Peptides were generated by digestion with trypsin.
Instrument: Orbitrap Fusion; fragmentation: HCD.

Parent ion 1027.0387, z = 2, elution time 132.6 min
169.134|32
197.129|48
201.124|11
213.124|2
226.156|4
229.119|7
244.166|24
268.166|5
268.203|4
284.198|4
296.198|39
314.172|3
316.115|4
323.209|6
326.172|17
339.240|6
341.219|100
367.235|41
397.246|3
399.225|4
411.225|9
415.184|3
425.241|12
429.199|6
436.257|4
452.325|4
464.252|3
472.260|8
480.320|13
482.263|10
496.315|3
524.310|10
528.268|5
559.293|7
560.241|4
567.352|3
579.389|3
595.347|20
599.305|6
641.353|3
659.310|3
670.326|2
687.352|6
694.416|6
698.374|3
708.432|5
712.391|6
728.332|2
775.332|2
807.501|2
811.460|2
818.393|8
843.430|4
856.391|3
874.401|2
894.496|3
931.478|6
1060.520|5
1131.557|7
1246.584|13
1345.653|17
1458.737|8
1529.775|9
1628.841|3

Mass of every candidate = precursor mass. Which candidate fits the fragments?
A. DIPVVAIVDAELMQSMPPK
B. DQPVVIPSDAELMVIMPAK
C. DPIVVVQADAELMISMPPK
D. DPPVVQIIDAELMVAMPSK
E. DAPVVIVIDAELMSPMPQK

A

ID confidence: 99%
Matched peaks:
ion	m/z
y3	341.22
int PV	197.13
int PVVA	367.24
int PVV	296.20
int PV-CO	169.13
y2	244.17
b6	595.35
b3	326.17
y12	1345.65
y11	1246.58
int PVVAI	480.32
b4	425.24
a2	201.12
b5	524.31
y14	1529.78
y4	472.26
y7	818.39
y13	1458.74
y10	1131.56
b2	229.12
y5	559.29
y3-H2O	323.21
int DAEL	429.20
y6	687.35
y8	931.48
b7	708.43
y9	1060.52
int AIVD	399.23
int VAI	284.20
y2-H2O	226.16
int DAE	316.12
int PVVAIV	579.39
y15	1628.84
a4	397.25
a6	567.35
a5	496.32
int AEL	314.17
int VDAE	415.18
y6-NH3	670.33
b8	807.50